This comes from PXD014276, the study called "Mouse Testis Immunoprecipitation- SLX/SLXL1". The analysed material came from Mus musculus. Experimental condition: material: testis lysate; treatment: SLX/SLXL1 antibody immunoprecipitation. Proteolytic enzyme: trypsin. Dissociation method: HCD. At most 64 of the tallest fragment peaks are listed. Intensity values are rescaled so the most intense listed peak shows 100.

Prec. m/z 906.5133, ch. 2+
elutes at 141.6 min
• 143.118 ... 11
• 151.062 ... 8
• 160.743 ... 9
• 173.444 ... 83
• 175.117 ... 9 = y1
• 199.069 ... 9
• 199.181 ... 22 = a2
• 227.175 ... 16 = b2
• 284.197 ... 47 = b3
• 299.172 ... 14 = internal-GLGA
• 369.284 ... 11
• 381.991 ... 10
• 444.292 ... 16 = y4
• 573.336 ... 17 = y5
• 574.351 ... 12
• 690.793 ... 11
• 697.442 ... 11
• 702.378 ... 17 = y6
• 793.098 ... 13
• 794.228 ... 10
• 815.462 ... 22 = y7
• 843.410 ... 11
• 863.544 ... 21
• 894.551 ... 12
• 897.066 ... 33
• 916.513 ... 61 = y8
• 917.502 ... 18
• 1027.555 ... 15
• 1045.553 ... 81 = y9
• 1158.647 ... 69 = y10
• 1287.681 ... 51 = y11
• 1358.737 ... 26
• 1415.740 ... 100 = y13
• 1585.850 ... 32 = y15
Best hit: LLGLGAEIETLEEGLVR
Estimated confidence: 0.99
Molecular formula: C80H138N20O27
Calculated monoisotopic mass: 1811.0040 Da
Bond coverage: 12 of 16
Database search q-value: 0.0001
Protein match: Thioredoxin domain-containing protein 2 (Txndc2, Q6P902)
Species: Mus musculus
Neutral mass: 1811.012 Da
Order not fixed by the main ion series: G5-A6, G14-V16